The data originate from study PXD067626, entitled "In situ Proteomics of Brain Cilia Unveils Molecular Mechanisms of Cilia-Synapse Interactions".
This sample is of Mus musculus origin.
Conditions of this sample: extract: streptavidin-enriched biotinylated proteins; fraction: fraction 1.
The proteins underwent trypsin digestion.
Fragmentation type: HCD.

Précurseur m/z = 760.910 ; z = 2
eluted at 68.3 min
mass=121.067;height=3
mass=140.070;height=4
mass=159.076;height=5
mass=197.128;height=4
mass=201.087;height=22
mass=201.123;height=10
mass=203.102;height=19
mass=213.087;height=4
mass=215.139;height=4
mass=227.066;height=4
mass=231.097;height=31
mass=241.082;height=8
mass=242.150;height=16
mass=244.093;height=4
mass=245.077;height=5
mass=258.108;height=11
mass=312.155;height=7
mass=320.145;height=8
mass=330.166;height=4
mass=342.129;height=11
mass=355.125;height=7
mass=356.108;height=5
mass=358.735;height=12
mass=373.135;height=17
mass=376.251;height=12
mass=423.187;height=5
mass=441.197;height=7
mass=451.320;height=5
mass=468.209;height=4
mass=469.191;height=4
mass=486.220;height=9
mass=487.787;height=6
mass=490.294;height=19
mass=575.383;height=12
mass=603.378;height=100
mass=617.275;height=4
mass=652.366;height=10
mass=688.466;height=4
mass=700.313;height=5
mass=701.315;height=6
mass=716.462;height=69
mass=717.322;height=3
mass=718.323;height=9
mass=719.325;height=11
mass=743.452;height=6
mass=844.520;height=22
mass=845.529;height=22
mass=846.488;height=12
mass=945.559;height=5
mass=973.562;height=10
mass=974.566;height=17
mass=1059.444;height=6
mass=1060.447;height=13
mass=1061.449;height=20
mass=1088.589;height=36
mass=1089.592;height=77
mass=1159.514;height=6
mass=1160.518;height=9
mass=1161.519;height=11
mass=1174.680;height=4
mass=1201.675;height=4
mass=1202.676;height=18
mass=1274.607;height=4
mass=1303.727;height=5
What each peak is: {"320.145": "y3 +TEA", "376.251": "b1 +[TMTpro]-A", "490.294": "b3 +GG", "603.378": "b4 +I", "716.462": "b5 +L", "844.520": "b6 +Q", "973.562": "b7 +E", "1088.589": "b8 +D", "1201.675": "b9 +I", "201.087": "y2-H2O", "575.383": "a4", "688.466": "a5", "312.155": "DIT-H2O internal", "330.166": "DIT internal", "355.125": "QED-H2O internal", "373.135": "QED internal", "486.220": "LQED internal", "845.529": "b6 M+1"}
Candidates, best first:
- [TMTpro]-AGGILQEDITEA	99%
Calculated mass: 1519.8054 Da; Explained intensity: 46%; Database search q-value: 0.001; From protein: Alpha-aminoadipic semialdehyde synthase, mitochondrial (Aass, Q99K67); Species: Mus musculus; Residues whose order the peaks leave open: T10-A12